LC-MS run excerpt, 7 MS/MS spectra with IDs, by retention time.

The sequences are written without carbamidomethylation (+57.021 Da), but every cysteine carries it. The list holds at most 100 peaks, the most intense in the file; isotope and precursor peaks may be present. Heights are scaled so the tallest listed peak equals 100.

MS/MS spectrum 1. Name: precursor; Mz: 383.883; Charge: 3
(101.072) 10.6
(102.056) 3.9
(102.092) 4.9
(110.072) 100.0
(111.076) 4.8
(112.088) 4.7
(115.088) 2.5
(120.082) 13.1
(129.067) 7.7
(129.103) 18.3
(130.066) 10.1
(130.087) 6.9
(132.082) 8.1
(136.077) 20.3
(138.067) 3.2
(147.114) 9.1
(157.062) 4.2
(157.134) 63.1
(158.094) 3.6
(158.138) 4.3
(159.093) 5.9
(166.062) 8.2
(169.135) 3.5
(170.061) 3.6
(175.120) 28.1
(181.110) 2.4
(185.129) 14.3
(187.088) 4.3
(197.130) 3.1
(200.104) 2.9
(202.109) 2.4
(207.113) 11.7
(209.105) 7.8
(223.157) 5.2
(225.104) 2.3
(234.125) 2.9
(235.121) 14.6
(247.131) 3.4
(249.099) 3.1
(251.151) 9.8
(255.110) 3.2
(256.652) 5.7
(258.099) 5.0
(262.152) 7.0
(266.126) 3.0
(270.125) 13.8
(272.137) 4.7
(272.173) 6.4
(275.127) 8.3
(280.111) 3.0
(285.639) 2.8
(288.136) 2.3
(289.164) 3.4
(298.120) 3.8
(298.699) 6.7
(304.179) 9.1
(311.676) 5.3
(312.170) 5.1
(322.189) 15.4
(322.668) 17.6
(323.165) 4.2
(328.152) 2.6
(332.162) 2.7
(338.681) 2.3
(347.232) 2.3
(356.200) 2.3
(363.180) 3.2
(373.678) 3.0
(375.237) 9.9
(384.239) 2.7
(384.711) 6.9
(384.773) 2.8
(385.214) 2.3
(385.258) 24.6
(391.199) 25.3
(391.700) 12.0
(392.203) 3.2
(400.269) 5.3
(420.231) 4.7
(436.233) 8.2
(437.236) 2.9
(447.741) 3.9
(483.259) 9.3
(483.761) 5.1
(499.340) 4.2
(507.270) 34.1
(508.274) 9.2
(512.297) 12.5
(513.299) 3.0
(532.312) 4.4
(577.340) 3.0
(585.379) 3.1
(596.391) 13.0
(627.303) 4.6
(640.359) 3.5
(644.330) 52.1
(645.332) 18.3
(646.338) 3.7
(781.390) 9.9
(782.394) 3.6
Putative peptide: ALALHHAFNR (0.99)
Calculated monoisotopic mass: 1148.6203 Da | Backbone bonds with an ion: 8 of 9 | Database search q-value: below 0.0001 | Observed mass: 1148.627 Da | Order taken from the database: A1-L2
Explained peaks:
imm H: 110.072
imm H isotope: 111.076
imm R-NH3: 112.088
imm F: 120.082
a2: 157.134
y1-NH3: 158.094
a2 isotope: 158.138
y1: 175.120
internal HA-CO: 181.110
b2: 185.129
internal HA: 209.105
internal LH-CO: 223.157
internal HH-CO: 247.131
internal LH: 251.151
y2-NH3: 272.137
internal HH: 275.127
y2: 289.164
b6++: 322.189
y5++: 322.668
y6++: 391.199
y6++ isotope: 391.700
y6++ 2nd isotope: 392.203
y3: 436.233
y3 isotope: 437.236
y7++: 447.741
y8++: 483.259
y8++ isotope: 483.761
y4: 507.270
y4 isotope: 508.274
y5-NH3: 627.303
y5: 644.330
y5 isotope: 645.332
y5 2nd isotope: 646.338
y6: 781.390
y6 isotope: 782.394

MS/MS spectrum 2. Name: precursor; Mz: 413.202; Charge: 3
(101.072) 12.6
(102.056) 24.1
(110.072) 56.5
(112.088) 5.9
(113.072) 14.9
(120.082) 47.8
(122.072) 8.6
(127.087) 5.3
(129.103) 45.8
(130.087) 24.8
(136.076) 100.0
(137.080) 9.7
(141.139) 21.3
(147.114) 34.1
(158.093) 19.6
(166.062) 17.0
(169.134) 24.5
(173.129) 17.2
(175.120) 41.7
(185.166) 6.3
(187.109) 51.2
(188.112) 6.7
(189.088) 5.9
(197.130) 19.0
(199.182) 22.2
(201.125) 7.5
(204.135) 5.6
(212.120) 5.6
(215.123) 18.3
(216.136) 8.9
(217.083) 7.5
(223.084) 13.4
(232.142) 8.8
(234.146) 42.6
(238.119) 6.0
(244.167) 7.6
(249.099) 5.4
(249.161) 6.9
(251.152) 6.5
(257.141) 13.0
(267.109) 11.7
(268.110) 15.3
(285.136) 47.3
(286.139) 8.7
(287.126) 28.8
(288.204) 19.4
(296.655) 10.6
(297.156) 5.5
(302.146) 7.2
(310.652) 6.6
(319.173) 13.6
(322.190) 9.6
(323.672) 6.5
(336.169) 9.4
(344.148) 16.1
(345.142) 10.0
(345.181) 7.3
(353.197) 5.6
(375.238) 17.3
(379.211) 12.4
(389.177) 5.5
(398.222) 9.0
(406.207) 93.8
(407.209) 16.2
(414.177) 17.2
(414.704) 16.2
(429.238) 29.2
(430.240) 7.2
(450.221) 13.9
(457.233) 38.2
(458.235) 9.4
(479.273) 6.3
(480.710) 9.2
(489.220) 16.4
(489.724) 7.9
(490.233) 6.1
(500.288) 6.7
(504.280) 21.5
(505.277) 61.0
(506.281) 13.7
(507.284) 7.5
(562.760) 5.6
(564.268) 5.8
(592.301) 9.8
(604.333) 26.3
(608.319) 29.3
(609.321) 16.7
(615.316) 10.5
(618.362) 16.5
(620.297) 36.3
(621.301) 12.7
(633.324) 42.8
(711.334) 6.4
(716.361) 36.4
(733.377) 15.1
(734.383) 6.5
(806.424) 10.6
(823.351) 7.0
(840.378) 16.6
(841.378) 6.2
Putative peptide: IFHEFNSESK (0.99)
Calculated monoisotopic mass: 1236.5775 Da | Backbone bonds with an ion: 8 of 9 | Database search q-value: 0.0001 | Observed mass: 1236.584 Da | Order taken from the database: S7-E8
Explained peaks:
imm E: 102.056
imm H: 110.072
imm F: 120.082
y1-H2O: 129.103
y1-NH3: 130.087
y1: 147.114
y2-H2O: 216.136
y2: 234.146
y3-H2O: 345.181
b3: 398.222
y4: 450.221
y8-NH3++: 480.710
y8++: 489.220
y8++ isotope: 489.724
y9++: 562.760
y5: 564.268
y6: 711.334
y7-NH3: 823.351
y7: 840.378
y7 isotope: 841.378

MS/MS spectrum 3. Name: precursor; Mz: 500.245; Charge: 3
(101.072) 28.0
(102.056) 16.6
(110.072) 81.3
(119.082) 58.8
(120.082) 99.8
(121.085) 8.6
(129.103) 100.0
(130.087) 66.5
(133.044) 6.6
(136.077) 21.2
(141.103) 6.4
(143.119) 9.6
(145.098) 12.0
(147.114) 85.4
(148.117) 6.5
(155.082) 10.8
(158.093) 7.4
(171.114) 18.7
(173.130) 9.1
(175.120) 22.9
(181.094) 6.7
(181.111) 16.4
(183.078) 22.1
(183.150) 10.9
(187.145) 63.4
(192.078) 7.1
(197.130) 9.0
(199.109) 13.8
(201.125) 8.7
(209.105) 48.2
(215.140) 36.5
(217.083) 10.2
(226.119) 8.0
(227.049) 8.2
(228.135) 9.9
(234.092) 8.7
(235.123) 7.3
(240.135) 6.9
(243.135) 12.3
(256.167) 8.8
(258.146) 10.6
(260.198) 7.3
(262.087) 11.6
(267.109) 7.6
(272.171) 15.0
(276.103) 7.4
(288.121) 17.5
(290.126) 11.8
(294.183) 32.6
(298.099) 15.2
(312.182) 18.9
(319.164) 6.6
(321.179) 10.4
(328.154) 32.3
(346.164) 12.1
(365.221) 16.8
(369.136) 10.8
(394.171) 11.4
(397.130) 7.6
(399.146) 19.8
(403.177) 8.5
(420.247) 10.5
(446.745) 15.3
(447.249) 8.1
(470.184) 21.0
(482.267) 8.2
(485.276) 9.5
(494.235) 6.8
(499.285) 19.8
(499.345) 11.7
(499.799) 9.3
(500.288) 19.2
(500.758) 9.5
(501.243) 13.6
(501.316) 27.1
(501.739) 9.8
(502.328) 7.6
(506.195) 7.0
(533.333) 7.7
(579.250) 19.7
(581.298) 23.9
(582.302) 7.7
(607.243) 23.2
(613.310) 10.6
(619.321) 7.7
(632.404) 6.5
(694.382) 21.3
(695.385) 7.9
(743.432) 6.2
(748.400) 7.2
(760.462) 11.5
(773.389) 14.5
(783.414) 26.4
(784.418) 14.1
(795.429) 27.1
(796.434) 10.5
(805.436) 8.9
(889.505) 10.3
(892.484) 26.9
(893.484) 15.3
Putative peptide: TCHAHPTLSEAFK (0.99)
Calculated monoisotopic mass: 1497.7034 Da | Backbone bonds with an ion: 10 of 12 | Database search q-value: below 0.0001 | Observed mass: 1497.713 Da | Order taken from the database: T1-C2, S9-E10
Explained peaks:
imm E: 102.056
imm H: 110.072
imm F: 120.082
imm F isotope: 121.085
y1-H2O: 129.103
y1-NH3: 130.087
imm C(cam): 133.044
y1: 147.114
y1 isotope: 148.117
a2: 234.092
b2: 262.087
internal SEA: 288.121
y2: 294.183
internal HAH: 346.164
y3: 365.221
internal CHA: 369.136
b7-H2O++: 394.171
b3: 399.146
b7++: 403.177
y8++: 446.745
y8++ isotope: 447.249
b4: 470.184
internal CHAH: 506.195
a5: 579.250
y5: 581.298
y5 isotope: 582.302
b5: 607.243
y11++: 619.321
y6: 694.382
y6 isotope: 695.385
y7: 795.429
y7 isotope: 796.434
y8: 892.484
y8 isotope: 893.484

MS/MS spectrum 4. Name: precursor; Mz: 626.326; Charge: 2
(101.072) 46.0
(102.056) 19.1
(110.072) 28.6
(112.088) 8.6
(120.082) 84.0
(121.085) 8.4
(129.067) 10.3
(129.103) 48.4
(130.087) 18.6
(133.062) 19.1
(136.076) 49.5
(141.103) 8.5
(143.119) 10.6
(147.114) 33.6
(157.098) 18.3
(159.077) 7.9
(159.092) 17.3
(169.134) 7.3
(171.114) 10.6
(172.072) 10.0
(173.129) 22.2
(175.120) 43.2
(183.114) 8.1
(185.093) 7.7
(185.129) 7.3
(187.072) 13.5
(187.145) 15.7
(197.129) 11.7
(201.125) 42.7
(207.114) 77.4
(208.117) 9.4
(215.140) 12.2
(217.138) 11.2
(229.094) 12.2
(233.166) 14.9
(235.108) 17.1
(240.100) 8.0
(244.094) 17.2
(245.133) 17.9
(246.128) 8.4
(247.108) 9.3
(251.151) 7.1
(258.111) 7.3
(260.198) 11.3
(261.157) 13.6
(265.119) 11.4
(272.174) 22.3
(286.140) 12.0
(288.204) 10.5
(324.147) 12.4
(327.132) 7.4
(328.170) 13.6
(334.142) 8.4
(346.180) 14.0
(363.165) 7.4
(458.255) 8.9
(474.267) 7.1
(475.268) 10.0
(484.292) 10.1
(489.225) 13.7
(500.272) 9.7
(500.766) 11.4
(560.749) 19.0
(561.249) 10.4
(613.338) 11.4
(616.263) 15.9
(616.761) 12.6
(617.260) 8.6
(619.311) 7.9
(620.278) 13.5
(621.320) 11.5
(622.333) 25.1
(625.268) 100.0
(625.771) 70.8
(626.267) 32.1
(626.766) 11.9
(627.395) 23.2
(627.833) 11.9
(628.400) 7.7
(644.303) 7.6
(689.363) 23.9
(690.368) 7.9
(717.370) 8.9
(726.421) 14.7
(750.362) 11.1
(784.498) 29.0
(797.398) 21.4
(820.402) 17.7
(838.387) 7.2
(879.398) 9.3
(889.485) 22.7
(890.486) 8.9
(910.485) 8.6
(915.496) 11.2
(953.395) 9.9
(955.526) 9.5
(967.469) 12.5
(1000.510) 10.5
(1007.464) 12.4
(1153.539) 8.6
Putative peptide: SFQYLESHIK (0.99)
Calculated monoisotopic mass: 1250.6295 Da | Backbone bonds with an ion: 7 of 9 | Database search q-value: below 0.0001 | Observed mass: 1250.637 Da | Order taken from the database: S1-F2, S7-H8
Explained peaks:
imm Q: 101.072
imm E: 102.056
imm H: 110.072
imm F: 120.082
imm F isotope: 121.085
y1-H2O: 129.103
y1-NH3: 130.087
imm Y: 136.076
y1: 147.114
a2: 207.114
a2 isotope: 208.117
b2: 235.108
y2: 260.198
b3: 363.165
y4: 484.292
y8-H2O++: 500.272
y8-NH3++: 500.766
y5: 613.338
y6: 726.421
b6-H2O: 750.362
y7: 889.485
y7 isotope: 890.486
y8-NH3: 1000.510
Probable co-eluting peptide: VGEFMSQGEIR (2+, m/z 626.81): b2 157.098, y1 175.120, b3 286.140, y2 288.204, y4 474.267, y6 689.363, y7 820.402, y8 967.469, y10 1153.539

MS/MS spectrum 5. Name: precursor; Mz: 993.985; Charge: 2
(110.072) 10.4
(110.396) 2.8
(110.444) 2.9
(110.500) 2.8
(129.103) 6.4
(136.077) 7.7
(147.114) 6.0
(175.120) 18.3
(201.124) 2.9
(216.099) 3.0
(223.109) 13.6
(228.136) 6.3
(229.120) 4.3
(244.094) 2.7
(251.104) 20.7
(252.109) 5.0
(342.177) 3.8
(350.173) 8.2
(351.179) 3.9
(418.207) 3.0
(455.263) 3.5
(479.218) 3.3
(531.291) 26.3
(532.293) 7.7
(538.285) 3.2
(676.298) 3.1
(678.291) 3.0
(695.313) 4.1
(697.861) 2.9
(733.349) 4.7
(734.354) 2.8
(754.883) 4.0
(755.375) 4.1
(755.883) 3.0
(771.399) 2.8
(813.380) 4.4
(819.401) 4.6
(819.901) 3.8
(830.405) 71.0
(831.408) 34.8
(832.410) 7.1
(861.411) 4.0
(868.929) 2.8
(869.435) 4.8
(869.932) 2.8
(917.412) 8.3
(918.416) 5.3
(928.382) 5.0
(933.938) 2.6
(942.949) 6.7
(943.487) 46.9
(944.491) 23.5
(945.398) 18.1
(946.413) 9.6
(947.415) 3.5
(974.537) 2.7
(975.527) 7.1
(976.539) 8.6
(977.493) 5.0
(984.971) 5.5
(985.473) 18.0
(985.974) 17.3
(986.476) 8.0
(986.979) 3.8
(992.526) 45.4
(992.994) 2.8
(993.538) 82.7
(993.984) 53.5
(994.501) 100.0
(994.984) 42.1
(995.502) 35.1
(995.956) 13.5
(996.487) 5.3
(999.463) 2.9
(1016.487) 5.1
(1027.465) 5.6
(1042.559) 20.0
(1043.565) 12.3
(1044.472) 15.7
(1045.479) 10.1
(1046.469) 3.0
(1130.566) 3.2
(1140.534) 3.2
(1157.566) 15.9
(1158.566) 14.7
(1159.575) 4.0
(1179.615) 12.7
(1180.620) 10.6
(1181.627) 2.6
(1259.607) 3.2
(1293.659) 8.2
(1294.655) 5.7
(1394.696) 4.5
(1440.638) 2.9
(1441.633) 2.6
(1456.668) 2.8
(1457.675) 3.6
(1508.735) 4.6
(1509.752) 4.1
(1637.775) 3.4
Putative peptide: SYVENTNHVLPSDLNER (0.99)
Calculated monoisotopic mass: 1985.9443 Da | Backbone bonds with an ion: 13 of 16 | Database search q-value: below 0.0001 | Observed mass: 1985.955 Da | Order taken from the database: S1-Y2, S12-D13, N15-E16
Explained peaks:
imm H: 110.072
imm Y: 136.077
y1: 175.120
internal VE-CO: 201.124
internal NT: 216.099
a2: 223.109
internal LN: 228.136
internal VE: 229.120
internal EN: 244.094
b2: 251.104
internal NH: 252.109
b3: 350.173
internal NHV: 351.179
y3: 418.207
b4: 479.218
y4: 531.291
y4 isotope: 532.293
b6-H2O: 676.298
y12++: 697.861
y6: 733.349
y6 isotope: 734.354
y13++: 754.883
y7-NH3: 813.380
y14++: 819.401
y14++ isotope: 819.901
y7: 830.405
y7 isotope: 831.408
y7 2nd isotope: 832.410
y15++: 868.929
y15++ isotope: 869.435
y15++ 2nd isotope: 869.932
a8: 917.412
a8 isotope: 918.416
b8-NH3: 928.382
y8: 943.487
y8 isotope: 944.491
b8: 945.398
precursor-H2O++: 984.971
precursor-NH3++: 985.473
precursor-NH3++ isotope: 985.974
precursor-NH3++ 2nd isotope: 986.476
precursor-NH3++ 3rd isotope: 986.979
precursor++: 993.984
a9: 1016.487
b9-NH3: 1027.465
y9: 1042.559
y9 isotope: 1043.565
b9: 1044.472
b9 isotope: 1045.479
b10-NH3: 1140.534
b10: 1157.566
b10 isotope: 1158.566
b10 2nd isotope: 1159.575
y10: 1179.615
y10 isotope: 1180.620
y10 2nd isotope: 1181.627
y11: 1293.659
y11 isotope: 1294.655
y12: 1394.696
b13: 1456.668
b13 isotope: 1457.675
y13: 1508.735
y14: 1637.775

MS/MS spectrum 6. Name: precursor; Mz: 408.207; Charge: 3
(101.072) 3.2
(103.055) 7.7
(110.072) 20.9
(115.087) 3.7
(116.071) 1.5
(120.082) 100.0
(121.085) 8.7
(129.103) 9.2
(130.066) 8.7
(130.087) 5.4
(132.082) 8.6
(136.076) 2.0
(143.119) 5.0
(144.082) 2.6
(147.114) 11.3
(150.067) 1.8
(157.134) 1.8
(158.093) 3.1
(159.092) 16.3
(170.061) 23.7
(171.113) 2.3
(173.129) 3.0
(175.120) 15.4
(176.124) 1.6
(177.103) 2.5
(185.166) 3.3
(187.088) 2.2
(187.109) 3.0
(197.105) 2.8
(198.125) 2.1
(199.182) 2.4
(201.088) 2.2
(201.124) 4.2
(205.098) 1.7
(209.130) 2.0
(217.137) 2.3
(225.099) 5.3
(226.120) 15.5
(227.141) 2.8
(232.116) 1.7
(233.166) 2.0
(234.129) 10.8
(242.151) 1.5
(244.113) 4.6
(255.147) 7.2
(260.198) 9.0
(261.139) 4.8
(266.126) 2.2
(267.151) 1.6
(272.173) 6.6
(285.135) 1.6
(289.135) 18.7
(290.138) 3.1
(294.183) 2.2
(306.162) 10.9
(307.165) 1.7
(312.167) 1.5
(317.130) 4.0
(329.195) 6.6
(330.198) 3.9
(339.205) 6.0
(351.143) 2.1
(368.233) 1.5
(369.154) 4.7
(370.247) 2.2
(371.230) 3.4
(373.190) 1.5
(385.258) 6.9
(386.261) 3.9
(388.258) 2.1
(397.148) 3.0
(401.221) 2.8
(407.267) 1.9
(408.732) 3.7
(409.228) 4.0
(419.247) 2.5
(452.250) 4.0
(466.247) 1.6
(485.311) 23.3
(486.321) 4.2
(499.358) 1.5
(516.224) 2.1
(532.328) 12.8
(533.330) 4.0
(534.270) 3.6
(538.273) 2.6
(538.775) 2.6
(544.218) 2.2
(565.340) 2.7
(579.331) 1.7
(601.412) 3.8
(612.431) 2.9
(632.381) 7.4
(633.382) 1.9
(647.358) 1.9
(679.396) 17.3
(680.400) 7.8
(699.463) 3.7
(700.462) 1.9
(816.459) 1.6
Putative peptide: FGDSHFFLPR (0.99)
Calculated monoisotopic mass: 1221.5931 Da | Backbone bonds with an ion: 9 of 9 | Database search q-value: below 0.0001 | Observed mass: 1221.599 Da | Order taken from the database: none
Explained peaks:
imm H: 110.072
imm F: 120.082
imm F isotope: 121.085
y1-NH3: 158.093
y1: 175.120
y1 isotope: 176.124
a2: 177.103
b2-H2O: 187.088
b2: 205.098
y2-NH3: 255.147
y2: 272.173
y3-NH3: 368.233
y3: 385.258
y3 isotope: 386.261
internal GDSH: 397.148
y7++: 452.250
a5: 516.224
y4: 532.328
y4 isotope: 533.330
y9++: 538.273
y9++ isotope: 538.775
b5: 544.218
y5: 679.396
y5 isotope: 680.400
y6: 816.459

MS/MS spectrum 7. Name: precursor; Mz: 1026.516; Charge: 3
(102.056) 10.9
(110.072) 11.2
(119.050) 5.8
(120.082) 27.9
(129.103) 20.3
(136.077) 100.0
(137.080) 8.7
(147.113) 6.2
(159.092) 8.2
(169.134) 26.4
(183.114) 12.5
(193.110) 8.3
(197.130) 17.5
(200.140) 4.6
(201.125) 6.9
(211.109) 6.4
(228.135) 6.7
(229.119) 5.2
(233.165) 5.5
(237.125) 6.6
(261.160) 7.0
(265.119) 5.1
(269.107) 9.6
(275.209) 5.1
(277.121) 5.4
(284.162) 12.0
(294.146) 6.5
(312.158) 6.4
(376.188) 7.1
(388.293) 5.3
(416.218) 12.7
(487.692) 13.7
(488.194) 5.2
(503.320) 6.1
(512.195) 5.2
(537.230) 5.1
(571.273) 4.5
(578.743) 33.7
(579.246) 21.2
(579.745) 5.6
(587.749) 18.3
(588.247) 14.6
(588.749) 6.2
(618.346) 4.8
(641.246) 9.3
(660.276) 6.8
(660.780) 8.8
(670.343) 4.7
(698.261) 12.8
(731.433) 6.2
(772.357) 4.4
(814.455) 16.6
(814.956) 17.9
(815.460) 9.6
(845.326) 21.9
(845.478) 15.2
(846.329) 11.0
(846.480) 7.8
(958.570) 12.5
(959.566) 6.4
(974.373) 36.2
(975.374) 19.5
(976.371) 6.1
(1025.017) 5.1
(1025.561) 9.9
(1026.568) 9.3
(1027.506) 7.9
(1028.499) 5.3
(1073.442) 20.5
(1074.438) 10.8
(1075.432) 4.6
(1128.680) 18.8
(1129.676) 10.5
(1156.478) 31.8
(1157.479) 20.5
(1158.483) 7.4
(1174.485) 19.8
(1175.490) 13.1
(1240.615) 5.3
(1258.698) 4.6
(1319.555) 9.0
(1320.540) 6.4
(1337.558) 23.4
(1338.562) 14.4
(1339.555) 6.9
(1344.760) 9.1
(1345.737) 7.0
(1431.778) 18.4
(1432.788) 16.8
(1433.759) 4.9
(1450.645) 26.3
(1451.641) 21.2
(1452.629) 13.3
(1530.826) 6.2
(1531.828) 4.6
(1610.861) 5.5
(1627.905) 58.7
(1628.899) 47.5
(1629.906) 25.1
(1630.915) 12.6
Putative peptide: HMQDEGFEVTYLPVSSEGLINLDDLKK (0.99)
Calculated monoisotopic mass: 3076.5063 Da | Backbone bonds with an ion: 22 of 26 | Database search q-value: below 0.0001 | Observed mass: 3076.526 Da | Order taken from the database: H1-M2, Q3-D4, S16-E17, G18-L19
Explained peaks:
imm E: 102.056
imm H: 110.072
imm F: 120.082
y1-H2O: 129.103
imm Y: 136.077
imm Y isotope: 137.080
y1: 147.113
internal PV-CO: 169.134
internal VT-H2O: 183.114
internal PV: 197.130
internal IN-CO: 200.140
internal VT: 201.125
internal EV-H2O: 211.109
internal IN: 228.135
internal EV: 229.119
internal TY-CO: 237.125
internal TY: 265.119
b2: 269.107
y2: 275.209
internal FE: 277.121
internal PVS: 284.162
internal FEV: 376.188
y3: 388.293
b8++: 487.692
b8++ isotope: 488.194
y4: 503.320
b4: 512.195
b9++: 537.230
b10-H2O++: 578.743
b10-H2O++ isotope: 579.246
b10-H2O++ 2nd isotope: 579.745
b10++: 587.749
b10++ isotope: 588.247
b10++ 2nd isotope: 588.749
y5: 618.346
b5: 641.246
b11-H2O++: 660.276
b11-NH3++: 660.780
b6: 698.261
y6: 731.433
y15++: 814.455
y15++ isotope: 814.956
y15++ 2nd isotope: 815.460
b7: 845.326
y7: 845.478
b7 isotope: 846.329
y7 isotope: 846.480
y8: 958.570
y8 isotope: 959.566
b8: 974.373
b8 isotope: 975.374
b8 2nd isotope: 976.371
b9: 1073.442
b9 isotope: 1074.438
b9 2nd isotope: 1075.432
y10: 1128.680
y10 isotope: 1129.676
b10-H2O: 1156.478
b10-H2O isotope: 1157.479
b10-H2O 2nd isotope: 1158.483
b10: 1174.485
b10 isotope: 1175.490
b11-H2O: 1319.555
b11-NH3: 1320.540
b11: 1337.558
b11 isotope: 1338.562
b11 2nd isotope: 1339.555
y12: 1344.760
y13: 1431.778
y13 isotope: 1432.788
b12: 1450.645
b12 isotope: 1451.641
y14: 1530.826
y14 isotope: 1531.828
y15-NH3: 1610.861
y15: 1627.905
y15 isotope: 1628.899
y15 2nd isotope: 1629.906
y15 3rd isotope: 1630.915

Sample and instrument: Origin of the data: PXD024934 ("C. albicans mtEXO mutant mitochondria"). Sample species: Candida albicans. Experimental condition: material: isolated mitochondria; extract: FASP trypsin digest. The proteins had been digested by trypsin. Fragmentation: HCD; instrument: LTQ Orbitrap Elite.